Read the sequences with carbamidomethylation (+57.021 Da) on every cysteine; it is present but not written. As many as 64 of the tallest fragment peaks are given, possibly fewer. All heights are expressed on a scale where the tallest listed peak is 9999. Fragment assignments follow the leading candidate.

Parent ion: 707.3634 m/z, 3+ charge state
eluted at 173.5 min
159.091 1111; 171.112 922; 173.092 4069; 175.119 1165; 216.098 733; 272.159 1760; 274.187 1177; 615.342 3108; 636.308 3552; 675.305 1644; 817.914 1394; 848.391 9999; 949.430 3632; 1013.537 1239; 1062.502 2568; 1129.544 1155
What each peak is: 848.391 (y7) | 173.092 (b2) | 949.430 (y8) | 636.308 (y5) | 1062.502 (y9) | 272.159 (b3) | 175.119 (y1) | 171.112 (internal AV)
Hits:
#1 TAVAAADVVM(+15.99)ILTPDEFQGR [high, 90%]
Chemical formula: C92H150N24O31S
Monoisotopic mass: 2119.0620 Da
Intensity explained: 71%
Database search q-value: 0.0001
Protein match: Ketol-acid reductoisomerase (NADP(+)) (ilvC, Q9HVA2)
Taxon: Pseudomonas aeruginosa
Measured neutral mass: 2119.068 Da
Residues whose order the peaks leave open: T1-A2, A4-I11, P14-D15, E16-G19

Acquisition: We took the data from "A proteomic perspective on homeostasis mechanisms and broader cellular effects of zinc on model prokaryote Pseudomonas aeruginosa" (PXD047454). Biological source: Pseudomonas aeruginosa PAO1. Sample conditions: material: cells; medium: M9 minimal medium; time: 16 h (mid-log phase). Protein cleavage by trypsin. Analysis was carried out on Q Exactive.